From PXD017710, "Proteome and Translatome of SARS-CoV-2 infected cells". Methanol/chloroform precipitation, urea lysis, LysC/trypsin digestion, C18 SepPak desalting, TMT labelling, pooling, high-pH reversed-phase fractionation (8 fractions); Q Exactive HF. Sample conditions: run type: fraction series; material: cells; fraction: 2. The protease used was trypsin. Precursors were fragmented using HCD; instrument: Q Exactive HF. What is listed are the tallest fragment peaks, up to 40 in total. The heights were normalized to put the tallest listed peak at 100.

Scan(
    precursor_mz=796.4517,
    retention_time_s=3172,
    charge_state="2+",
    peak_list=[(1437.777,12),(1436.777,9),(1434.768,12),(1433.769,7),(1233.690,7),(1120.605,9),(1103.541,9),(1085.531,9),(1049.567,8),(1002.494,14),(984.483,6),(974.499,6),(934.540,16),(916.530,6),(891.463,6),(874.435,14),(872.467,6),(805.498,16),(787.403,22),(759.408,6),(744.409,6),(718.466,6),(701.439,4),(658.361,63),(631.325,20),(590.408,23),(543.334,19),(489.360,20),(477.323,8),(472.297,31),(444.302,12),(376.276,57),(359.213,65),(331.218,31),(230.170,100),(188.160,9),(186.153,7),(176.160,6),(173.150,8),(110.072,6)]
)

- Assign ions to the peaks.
  y1 +K[TMT6plex] 376.276
y2 +L 489.360
y3 +T 590.408
y4 +Q 718.466
y5 +S 805.498
y6 +E 934.540
y7 +D 1049.567
y8 +A 1120.605
y9 +L 1233.690
b1 +[TMT6plex]-E 359.213
b2 +L 472.297
b3 +A 543.334
b4 +D 658.361
b5 +E 787.403
b6 +S 874.435
b7 +Q 1002.494
b8 +T 1103.541
y4-NH3 701.439
y6-H2O 916.530
b7-H2O 984.483
b8-H2O 1085.531
a1 331.218
a2 444.302
a5 759.408
a7 974.499
intact tag 230.170

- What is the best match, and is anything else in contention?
  [TMT6plex]-ELADESQTLK[TMT6plex]
Estimated probability: 99%
Next best: none